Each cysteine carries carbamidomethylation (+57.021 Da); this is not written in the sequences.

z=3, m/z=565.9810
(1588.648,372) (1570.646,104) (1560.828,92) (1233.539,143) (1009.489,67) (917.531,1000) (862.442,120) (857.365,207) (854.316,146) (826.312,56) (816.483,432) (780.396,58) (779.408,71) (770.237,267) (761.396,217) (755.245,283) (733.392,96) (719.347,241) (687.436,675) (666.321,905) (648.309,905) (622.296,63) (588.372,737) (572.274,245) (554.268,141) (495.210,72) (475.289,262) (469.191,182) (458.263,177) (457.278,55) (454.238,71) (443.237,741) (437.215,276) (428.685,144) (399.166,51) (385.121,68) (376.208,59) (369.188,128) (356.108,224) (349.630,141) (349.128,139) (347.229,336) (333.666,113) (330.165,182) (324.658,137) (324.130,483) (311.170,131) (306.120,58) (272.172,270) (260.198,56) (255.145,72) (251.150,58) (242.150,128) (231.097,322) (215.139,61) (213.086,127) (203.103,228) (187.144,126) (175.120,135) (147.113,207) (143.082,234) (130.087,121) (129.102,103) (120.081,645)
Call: DAHLQTITEVLQSIK
Probability: 99%
Mods: none; Calculated monoisotopic mass: 1694.9203 Da; Mass error: +0.5 ppm; Bonds covered: 11 of 14; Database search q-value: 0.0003; Source protein: Actin-related protein 2/3 complex subunit 5 (BJF96_g7958, A0A2J8ER52); Measured neutral mass: 1694.921 Da; Stretches of unproven order: D1-H3, Q5-T6
Annotation: y1-H2O+ = 129.102, y1-NH3+ = 130.087, y1+ = 147.113, int. TI-CO = 187.144, int. TE-CO = 203.103, int. TE-H2O = 213.086, int. TI = 215.139, int. TE = 231.097, int. LQ = 242.150, int. HL = 251.150, y2+ = 260.198, b3-H2O+ = 306.120, b3+ = 324.130, b6-H2O++ = 324.658, int. TEV = 330.165, b6++ = 333.666, y3+ = 347.229, b4+ = 437.215, y4-H2O+ = 457.278, y4-NH3+ = 458.263, y4+ = 475.289, y5+ = 588.372, b6-H2O+ = 648.309, b6+ = 666.321, y6+ = 687.436, b7-H2O+ = 761.396, b7+ = 779.408, y7+ = 816.483, b8-H2O+ = 862.442, y8+ = 917.531, b9+ = 1009.489

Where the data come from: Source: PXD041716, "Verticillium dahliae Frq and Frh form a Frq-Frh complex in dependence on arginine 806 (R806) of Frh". Biological source: Verticillium dahliae JR2. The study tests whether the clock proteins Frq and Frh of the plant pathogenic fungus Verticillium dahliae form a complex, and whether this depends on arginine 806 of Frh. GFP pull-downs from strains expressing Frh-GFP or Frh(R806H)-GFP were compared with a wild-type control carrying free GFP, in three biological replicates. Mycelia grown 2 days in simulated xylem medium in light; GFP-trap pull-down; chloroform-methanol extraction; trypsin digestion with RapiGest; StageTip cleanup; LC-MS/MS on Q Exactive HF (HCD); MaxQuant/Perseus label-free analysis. Experimental condition: strain: JR2; material: mycelium; medium: simulated xylem medium; time: 2 days; extract: GFP pull-down eluate. The protease used was trypsin. Acquisition was done on Q Exactive HF. The software merged each recognised isotope cluster into one peak at charge 1.